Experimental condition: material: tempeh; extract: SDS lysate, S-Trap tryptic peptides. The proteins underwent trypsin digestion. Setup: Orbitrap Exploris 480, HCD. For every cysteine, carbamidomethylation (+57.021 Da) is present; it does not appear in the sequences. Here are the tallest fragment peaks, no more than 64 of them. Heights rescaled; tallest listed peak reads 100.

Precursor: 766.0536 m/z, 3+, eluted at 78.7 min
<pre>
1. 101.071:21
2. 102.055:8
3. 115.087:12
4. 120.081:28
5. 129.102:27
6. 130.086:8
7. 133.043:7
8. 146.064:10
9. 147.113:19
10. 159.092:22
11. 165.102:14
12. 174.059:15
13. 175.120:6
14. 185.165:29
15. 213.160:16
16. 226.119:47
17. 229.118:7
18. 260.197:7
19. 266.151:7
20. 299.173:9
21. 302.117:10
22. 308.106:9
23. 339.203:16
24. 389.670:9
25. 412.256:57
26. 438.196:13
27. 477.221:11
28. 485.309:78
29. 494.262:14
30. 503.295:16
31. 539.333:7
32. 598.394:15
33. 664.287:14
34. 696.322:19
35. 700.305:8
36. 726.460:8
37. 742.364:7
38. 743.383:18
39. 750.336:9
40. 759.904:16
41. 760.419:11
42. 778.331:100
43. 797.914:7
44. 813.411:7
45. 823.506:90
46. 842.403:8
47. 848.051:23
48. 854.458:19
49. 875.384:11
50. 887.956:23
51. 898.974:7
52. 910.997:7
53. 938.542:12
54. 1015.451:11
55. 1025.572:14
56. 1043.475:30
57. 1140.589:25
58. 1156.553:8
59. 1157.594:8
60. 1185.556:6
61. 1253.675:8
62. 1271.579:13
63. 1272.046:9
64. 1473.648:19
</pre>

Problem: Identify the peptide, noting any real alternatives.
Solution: [+42.0106]-MQPHQNPPALDSDPQLPQIK [very strong]

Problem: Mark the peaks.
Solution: 101.071 [immonium Q]; 129.102 [y1-H2O]; 130.086 [y1-NH3]; 146.064 [a1]; 147.113 [y1]; 174.059 [b1]; 226.119 [int. QP]; 229.118 [int. LD]; 260.197 [y2]; 266.151 [int. PPA]; 302.117 [b2]; 339.203 [int. PQL]; 389.670 [b6^2]; 412.256 [y7^2]; 438.196 [b7^2]; 477.221 [int. PHQN]; 485.309 [y4]; 494.262 [int. PPALD]; 598.394 [y5]; 664.287 [b5]; 750.336 [a6]; 778.331 [b6]; 823.506 [y7]; 875.384 [b7]; 1025.572 [y9]; 1043.475 [b9]; 1140.589 [y10]; 1156.553 [b10]; 1253.675 [y11]; 1271.579 [b11]; 1473.648 [b13]

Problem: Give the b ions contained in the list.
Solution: b1, b2, b5, b6, b7, b9, b10, b11 and b13.

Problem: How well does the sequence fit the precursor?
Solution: The expected m/z is 766.0512, making the error +3.1 ppm.

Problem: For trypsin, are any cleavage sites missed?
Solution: Zero.

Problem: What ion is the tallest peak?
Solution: Assignment for m/z 778.331: b6, i.e. the first 6 residues (MQPHQN), charge 1+.